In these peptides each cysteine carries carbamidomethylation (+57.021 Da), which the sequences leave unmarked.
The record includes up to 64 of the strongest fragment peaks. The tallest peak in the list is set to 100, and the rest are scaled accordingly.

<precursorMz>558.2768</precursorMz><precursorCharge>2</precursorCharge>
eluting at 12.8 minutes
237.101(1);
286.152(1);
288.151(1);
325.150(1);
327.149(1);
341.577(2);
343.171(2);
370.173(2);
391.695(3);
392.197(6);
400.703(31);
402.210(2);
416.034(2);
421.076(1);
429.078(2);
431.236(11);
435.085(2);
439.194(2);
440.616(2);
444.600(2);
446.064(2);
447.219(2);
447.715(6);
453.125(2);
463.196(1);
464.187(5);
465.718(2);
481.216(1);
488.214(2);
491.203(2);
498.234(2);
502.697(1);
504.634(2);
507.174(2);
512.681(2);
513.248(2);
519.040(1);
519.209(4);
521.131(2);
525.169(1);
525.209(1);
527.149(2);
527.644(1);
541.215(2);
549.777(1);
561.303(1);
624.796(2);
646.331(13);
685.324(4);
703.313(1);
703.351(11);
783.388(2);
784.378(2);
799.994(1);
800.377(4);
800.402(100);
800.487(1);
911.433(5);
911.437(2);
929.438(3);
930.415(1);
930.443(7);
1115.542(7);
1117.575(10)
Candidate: SVEPGSQGAQR [almost certain]
PTMs: none
Elemental formula: C44H74N16O18
Matched intensity: 67%
Bond coverage: 5 of 10
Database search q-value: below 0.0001
Protein match: Fumarylacetoacetate hydrolase family protein (xylX, A0A0H3C4T2)
Position in protein: 141-151
Measured neutral mass: 1114.539 Da
Explained peaks: y2-NH3 = 286.152; a3 = 288.151; y7-H2O++ = 343.171; internal PGSQ = 370.173; y8-H2O++ = 391.695; y8-NH3++ = 392.197; y8++ = 400.703; y4 = 431.236; internal PGSQGA = 498.234; y6 = 646.331; b7 = 685.324; y7 = 703.351; y8-NH3 = 783.388; y8 = 800.402; y9-H2O = 911.433; y9 = 929.438; precursor = 1115.542

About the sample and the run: Source species: Caulobacter vibrioides NA1000. Experimental condition: strain: NA1000; material: whole cells. Proteolysis: trypsin. Note that the instrument was timsTOF Pro.